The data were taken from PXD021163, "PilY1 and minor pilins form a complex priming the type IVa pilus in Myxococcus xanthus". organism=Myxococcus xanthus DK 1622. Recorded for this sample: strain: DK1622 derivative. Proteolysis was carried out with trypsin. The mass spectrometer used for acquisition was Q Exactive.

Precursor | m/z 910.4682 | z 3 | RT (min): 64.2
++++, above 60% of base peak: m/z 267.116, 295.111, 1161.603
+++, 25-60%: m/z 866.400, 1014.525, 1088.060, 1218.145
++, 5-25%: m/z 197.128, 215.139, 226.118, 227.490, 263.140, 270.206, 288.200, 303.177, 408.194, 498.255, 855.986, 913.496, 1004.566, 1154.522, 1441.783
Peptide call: MYIFFSDDRIPAGPVAQQLYELR
Posterior probability: 90%
Next best: none found
Modified residues: none
Molecular formula: C126H189N31O35S
Calculated monoisotopic mass: 2728.3683 Da
Precursor error: +5.3 ppm
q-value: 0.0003
Fragment assignments:
- 288.200: y2
- 1441.783: y13
- 855.986: y15^2
- 913.496: y16^2
- 1014.525: y18^2
- 1088.060: y19^2
- 1161.603: y20^2
- 1218.145: y21^2
- 295.111: b2
- 408.194: b3
- 267.116: a2
- 197.128: int PV
- 226.118: int PAG